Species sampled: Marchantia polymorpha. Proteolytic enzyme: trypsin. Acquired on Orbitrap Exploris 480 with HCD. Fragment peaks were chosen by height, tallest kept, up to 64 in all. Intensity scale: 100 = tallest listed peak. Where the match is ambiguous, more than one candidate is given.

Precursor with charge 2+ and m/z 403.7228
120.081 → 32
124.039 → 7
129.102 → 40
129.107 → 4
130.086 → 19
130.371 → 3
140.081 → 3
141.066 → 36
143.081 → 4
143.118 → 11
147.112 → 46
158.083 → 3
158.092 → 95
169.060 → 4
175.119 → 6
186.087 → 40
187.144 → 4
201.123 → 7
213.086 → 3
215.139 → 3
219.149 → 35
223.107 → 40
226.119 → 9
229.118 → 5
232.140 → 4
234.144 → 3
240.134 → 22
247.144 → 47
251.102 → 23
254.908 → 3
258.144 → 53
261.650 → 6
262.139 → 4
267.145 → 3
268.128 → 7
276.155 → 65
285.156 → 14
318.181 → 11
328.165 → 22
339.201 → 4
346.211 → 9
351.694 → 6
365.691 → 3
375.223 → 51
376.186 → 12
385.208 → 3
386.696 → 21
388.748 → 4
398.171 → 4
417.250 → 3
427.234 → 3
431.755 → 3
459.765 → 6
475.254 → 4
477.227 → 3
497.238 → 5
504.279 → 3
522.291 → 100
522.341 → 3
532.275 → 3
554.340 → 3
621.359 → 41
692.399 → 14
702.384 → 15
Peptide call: NAVFVEK
Conf.: confident
Elemental formula: C37H59N9O11; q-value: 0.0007; Residues the ladder does not order: none
Ions assigned: 147.112 y_1; 276.155 y_2; 375.223 y_3; 522.291 y_4; 261.650 y_4(2+); 621.359 y_5; 692.399 y_6; 186.087 b_2; 285.156 b_3; 129.102 y_1-H2O; 130.086 y_1-NH3; 258.144 y_2-H2O; 504.279 y_4-H2O; 169.060 b_2-NH3; 267.145 b_3-H2O; 268.128 b_3-NH3; 158.092 a_2; 201.123 VE-CO internal; 219.149 VF-CO internal; 229.118 VE internal; 247.144 VF internal; 318.181 AVF internal; 346.211 VFV internal; 376.186 FVE internal; 417.250 AVFV internal; 475.254 VFVE internal; 120.081 immonium F